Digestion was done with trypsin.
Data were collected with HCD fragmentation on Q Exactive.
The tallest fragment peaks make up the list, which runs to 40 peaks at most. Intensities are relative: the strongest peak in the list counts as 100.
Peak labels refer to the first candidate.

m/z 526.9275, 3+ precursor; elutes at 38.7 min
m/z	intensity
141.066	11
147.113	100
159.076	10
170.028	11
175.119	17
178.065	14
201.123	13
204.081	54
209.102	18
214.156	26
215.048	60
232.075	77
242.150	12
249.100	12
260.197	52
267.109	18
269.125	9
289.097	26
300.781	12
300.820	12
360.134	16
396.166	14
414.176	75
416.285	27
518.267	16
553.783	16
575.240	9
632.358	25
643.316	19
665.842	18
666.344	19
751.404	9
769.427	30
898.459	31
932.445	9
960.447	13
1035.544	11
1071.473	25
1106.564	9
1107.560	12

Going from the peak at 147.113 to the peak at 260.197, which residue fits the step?
The distance between the peaks is 113.084, which fits the residue mass of leucine or isoleucine (L/I), 113.084.

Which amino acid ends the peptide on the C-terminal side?
Lysine, K.

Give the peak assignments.
y1 (147.113); a2 (204.081); int AH (209.102); int QI-CO (214.156); b2 (232.075); int QI (242.150); int HE-H2O (249.100); y2 (260.197); int HE (267.109); int C[+57.0215]Q (289.097); b3 (360.134); y4 (416.285); y9^2 (518.267); y10^2 (553.783); y6 (632.358); y12-NH3^2 (665.842); y12-NH3^2 iso1 (666.344); y7-H2O (751.404); y7 (769.427); y8 (898.459); y10 (1106.564); y10 iso1 (1107.560)

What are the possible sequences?
AC[+57.0215]QIAHEHTDGVIK (99%)